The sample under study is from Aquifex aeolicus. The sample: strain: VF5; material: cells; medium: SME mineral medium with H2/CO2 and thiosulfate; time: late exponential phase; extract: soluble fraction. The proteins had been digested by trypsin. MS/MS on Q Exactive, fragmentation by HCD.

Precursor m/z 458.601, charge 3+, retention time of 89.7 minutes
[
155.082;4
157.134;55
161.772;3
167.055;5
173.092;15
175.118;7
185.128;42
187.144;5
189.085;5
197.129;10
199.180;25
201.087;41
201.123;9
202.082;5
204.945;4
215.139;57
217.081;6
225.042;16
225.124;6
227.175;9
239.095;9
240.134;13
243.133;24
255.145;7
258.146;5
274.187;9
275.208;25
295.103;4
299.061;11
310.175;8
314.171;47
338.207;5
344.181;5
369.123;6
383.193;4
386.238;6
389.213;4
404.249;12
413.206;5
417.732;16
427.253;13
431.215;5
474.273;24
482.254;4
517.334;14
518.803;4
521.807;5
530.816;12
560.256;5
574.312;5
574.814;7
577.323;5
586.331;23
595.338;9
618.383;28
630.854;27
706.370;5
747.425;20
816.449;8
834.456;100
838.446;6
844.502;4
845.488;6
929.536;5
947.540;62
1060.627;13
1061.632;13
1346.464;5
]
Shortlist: {"LAEILSETLEKK": "firm, 99%"}
Elemental formula: C61H108N14O21
Backbone bonds with an ion: 10 of 11
Protein match: 4-hydroxy-tetrahydrodipicolinate reductase (dapB, O67061)
Observed mass: 1372.781 Da
Ion assignments: a2+ at 157.134, internal AE-CO at 173.092, b2+ at 185.128, internal TL-CO at 187.144, internal SE-CO at 189.085, internal TL-H2O at 197.129, internal IL-CO at 199.180, internal AE at 201.087, internal LS at 201.123, internal TL at 215.139, internal SE at 217.081, internal EI-H2O at 225.124, internal IL at 227.175, internal EK-H2O at 240.134, internal EI at 243.133, internal EK at 258.146, y2+ at 275.208, b3+ at 314.171, internal ETL at 344.181, y3-H2O+ at 386.238, y3+ at 404.249, y7++ at 417.732, b4+ at 427.253, internal LSET at 431.215, y8++ at 474.273, y4+ at 517.334, y9-H2O++ at 521.807, y9++ at 530.816, y10-H2O++ at 586.331, y10++ at 595.338, y5+ at 618.383, y11++ at 630.854, y6+ at 747.425, y7-H2O+ at 816.449, y7+ at 834.456, y8-H2O+ at 929.536, y8+ at 947.540, y9+ at 1060.627, y9+ isotope at 1061.632